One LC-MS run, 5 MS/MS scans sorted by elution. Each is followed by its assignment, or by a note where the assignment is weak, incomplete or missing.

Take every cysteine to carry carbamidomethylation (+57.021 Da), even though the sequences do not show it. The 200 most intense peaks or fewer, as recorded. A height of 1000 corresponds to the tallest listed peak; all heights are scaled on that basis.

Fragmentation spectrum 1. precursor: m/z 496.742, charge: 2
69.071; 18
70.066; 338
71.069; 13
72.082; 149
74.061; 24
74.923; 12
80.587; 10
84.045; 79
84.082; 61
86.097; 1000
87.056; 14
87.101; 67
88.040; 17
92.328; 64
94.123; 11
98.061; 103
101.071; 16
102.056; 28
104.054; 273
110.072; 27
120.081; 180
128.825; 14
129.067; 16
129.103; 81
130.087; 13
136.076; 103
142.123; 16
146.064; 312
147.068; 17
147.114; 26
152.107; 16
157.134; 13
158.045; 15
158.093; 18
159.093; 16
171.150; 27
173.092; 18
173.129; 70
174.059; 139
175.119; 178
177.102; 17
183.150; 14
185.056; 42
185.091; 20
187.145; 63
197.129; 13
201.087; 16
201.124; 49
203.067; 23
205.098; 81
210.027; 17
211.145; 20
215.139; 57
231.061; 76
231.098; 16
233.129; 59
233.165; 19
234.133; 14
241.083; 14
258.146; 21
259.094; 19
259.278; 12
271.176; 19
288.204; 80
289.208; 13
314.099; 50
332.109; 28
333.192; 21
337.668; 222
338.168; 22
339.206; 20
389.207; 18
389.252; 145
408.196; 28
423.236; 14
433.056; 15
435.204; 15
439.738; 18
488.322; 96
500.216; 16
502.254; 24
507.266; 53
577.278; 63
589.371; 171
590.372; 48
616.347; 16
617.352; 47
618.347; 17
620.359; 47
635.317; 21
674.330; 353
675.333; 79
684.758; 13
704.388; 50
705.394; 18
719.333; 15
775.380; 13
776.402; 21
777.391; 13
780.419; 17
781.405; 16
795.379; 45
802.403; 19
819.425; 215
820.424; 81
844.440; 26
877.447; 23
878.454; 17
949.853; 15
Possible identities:
- [Acetyl]-MDESSILR, 55%
- something else, 45%
Peaks accounted for: 86.097 = L/I immonium, 146.064 = a1, 104.054 = M immonium, 819.425 = y7, 175.119 = y1, 174.059 = b1, 488.322 = y4, 820.424 = y7 M+1, 288.204 = y2, 84.045 = E-18 immonium, 87.101 = L/I immonium M+1, 314.099 = int. DES-18, 704.388 = y6, 102.056 = E immonium, 332.109 = int. DES, 271.176 = y2-17, 802.403 = y7-17, 158.093 = y1-17, 705.394 = y6 M+1, 88.040 = D immonium, 147.068 = a1 M+1, 289.208 = y2 M+1

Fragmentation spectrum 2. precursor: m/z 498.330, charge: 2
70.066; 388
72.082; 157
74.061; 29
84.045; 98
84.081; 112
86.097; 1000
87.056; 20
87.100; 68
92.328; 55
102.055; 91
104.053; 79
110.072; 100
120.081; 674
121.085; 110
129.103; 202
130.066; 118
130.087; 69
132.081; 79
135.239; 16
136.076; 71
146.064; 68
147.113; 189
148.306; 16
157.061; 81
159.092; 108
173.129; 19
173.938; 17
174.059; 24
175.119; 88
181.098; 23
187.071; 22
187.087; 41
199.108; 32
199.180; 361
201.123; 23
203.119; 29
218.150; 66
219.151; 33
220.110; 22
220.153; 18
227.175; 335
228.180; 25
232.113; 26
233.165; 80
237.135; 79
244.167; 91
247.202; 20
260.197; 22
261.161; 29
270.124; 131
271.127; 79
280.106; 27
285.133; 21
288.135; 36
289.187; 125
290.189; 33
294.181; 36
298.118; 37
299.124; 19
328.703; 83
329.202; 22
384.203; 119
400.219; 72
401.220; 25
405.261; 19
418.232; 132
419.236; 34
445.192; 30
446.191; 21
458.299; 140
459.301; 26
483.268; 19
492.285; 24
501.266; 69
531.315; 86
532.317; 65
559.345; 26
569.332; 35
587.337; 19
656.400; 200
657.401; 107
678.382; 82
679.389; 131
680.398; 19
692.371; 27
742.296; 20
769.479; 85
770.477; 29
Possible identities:
- LLLPTPTIK, 85%
- something else, 15%
Cleavages seen: 6 of 8
Peaks accounted for: 86.097 = L/I immonium, 70.066 = P immonium, 199.180 = a2, 227.175 = b2, 129.103 = y1-18, 656.400 = y6, 147.113 = y1, 458.299 = y4, 84.081 = K-17 immonium, 657.401 = y6 M+1, 769.479 = y7, 328.703 = y6^2, 130.087 = y1-17, 87.100 = L/I immonium M+1, 199.108 = int. PT, 74.061 = T immonium, 770.477 = y7 M+1, 459.301 = y4 M+1, 559.345 = y5, 228.180 = b2 M+1, 181.098 = int. PT-18, 329.202 = y6^2 M+1, 260.197 = y2

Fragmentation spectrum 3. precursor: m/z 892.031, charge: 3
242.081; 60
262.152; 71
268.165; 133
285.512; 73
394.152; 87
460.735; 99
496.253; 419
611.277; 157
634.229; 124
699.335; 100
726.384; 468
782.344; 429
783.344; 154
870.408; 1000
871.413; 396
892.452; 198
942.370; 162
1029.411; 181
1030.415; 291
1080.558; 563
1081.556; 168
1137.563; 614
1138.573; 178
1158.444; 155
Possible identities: unknown

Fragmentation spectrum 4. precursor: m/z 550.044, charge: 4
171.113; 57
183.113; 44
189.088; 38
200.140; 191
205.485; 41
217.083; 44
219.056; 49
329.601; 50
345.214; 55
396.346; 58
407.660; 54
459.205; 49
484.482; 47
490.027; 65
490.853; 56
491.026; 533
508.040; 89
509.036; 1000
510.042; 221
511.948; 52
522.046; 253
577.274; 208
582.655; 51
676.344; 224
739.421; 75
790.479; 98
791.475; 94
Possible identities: unassigned

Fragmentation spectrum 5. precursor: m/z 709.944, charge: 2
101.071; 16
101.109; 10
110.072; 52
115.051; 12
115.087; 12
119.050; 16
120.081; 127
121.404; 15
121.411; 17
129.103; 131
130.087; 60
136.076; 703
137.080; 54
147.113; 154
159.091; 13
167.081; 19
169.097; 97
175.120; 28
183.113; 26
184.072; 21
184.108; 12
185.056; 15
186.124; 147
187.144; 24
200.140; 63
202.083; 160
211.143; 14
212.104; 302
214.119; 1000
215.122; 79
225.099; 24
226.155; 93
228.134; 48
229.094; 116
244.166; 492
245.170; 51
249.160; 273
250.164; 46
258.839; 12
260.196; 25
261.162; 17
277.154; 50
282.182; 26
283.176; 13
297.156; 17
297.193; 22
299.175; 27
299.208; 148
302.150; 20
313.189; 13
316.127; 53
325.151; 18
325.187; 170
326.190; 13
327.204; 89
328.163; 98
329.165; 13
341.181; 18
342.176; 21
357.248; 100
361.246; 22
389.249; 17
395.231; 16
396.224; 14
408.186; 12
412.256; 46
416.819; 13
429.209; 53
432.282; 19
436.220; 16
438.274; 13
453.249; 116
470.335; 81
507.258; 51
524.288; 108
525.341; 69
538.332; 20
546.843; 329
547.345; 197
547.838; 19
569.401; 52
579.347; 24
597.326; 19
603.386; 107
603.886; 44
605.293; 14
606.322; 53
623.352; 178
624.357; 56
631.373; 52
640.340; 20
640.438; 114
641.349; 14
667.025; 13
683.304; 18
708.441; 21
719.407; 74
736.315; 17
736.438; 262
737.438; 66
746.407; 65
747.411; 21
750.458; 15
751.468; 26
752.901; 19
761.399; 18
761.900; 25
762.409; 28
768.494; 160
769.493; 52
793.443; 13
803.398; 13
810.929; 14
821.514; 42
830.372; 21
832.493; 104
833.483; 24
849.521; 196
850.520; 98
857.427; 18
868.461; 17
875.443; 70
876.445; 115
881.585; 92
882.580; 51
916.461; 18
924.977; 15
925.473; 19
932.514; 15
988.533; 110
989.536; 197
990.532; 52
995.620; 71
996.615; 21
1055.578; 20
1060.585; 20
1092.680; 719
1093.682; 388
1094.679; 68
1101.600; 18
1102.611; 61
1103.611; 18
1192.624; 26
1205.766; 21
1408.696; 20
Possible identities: not identified
A peptide near this m/z would explain some peaks: NSNILEDLETLR/2 at m/z 708.87, with 175.120 = y1, 202.083 = b2, 316.127 = b3, 389.249 = y3, 429.209 = b4, 631.373 = y5, 746.407 = y6, 875.443 = y7, 988.533 = y8

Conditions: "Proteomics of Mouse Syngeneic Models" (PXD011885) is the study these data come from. organism=Mus musculus. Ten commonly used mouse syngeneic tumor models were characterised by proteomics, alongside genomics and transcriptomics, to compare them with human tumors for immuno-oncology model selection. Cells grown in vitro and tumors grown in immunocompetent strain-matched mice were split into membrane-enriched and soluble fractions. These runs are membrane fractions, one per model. Sample conditions: strain: A20; tumor type: B cell lymphoma; extract: membrane-enriched fraction. Peptides were produced with trypsin as the protease. Precursors were fragmented using HCD; instrument: Q Exactive.